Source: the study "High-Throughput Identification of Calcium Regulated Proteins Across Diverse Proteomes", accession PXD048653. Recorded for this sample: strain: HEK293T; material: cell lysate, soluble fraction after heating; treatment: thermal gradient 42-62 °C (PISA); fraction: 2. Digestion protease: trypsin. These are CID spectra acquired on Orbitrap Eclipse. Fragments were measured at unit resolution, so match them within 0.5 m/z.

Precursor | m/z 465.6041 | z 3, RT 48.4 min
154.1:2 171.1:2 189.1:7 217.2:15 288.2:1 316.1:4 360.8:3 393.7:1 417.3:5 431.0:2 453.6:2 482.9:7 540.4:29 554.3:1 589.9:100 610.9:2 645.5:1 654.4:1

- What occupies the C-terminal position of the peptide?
  R (arginine).

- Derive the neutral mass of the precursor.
  1393.790 Da, found by subtracting 1.00728 from the m/z and multiplying the difference by 3.

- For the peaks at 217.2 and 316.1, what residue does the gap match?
  Observed difference: 98.9. Matching residue: valine (V). Residue mass: 99.1.

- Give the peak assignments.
  417.3 is y4++; 482.9 is y5++; 540.4 is y6++; 589.9 is y7++; 217.2 is b2+; 316.1 is b3+; 610.9 is b8++; 189.1 is a2+

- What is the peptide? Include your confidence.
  {"SEVDMLK(+304.21)IR": "firm"}

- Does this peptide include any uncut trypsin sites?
  Total missed: 1 (after K7).

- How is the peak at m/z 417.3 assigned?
  The signal at m/z 417.3 corresponds to y4++, namely the last 4 residues (LKIR), charge 2+.

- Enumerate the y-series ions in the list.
  y4, y5, y6 and y7.